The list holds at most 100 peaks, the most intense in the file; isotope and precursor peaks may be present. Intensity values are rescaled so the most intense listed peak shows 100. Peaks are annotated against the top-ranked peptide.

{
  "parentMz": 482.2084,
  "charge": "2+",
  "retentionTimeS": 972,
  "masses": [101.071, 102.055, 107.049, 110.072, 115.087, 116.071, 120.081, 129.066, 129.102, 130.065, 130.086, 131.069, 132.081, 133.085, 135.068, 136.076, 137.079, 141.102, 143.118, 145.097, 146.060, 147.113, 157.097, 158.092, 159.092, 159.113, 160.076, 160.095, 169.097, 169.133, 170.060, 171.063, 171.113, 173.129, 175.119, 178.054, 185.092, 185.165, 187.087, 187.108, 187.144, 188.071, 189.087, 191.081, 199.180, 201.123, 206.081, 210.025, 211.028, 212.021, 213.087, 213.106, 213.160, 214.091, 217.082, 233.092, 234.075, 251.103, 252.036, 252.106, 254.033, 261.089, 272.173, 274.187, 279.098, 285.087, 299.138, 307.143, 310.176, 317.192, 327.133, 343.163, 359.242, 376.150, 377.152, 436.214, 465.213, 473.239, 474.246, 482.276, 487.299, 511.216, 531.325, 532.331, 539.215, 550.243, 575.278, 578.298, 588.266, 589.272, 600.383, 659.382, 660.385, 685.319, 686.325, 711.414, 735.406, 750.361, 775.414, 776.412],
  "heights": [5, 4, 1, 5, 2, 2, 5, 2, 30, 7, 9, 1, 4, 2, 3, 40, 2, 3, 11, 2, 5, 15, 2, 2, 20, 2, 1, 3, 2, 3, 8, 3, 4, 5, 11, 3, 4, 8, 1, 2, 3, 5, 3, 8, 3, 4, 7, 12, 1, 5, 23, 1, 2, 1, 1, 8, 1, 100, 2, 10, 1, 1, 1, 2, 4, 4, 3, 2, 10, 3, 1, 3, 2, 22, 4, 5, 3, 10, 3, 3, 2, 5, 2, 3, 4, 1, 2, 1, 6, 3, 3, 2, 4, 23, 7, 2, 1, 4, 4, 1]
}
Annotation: a2 = 251.10 | imm Y = 136.08 | y1-H2O = 129.10 | internal-PD = 213.09 | y5 = 685.32 | b3 = 376.15 | y1 = 147.11 | a2 isotope = 252.11 | y3 = 473.24 | y2 = 310.18 | y1-NH3 = 130.09 | y5 isotope = 686.33 | y4 = 588.27 | internal-YPDY = 539.22 | b2 = 279.10 | b3 isotope = 377.15 | internal-PD-CO = 185.09 | y5++ = 343.16 | internal-YY-CO = 299.14 | y3 isotope = 474.25 | y4 isotope = 589.27 | imm Y isotope = 137.08 | internal-YY = 327.13 | b2-H2O = 261.09 | internal-PD isotope = 214.09
Assignment: DYPDYYK
Estimated probability: 95%
Close rivals: none close
Mods: none | Elemental formula: C46H58N8O15 | Calculated monoisotopic mass: 962.4022 Da | Mass error: +0.1 ppm | Cleavages seen: 5 of 6 | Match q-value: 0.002 | Organism: Homo sapiens | Observed mass: 962.402 Da | Order taken from the database: D1-Y2

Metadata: Material from Homo sapiens was analysed. The sample: strain: HEK293T; material: cell lysate; genotype: transient expression of GFP; treatment: GFP bait (control); medium: DMEM with 10% fetal bovine serum; extract: GFP-Trap pulldown. Digestion enzyme: trypsin. Which instrument and fragmentation? Orbitrap Fusion Lumos and HCD.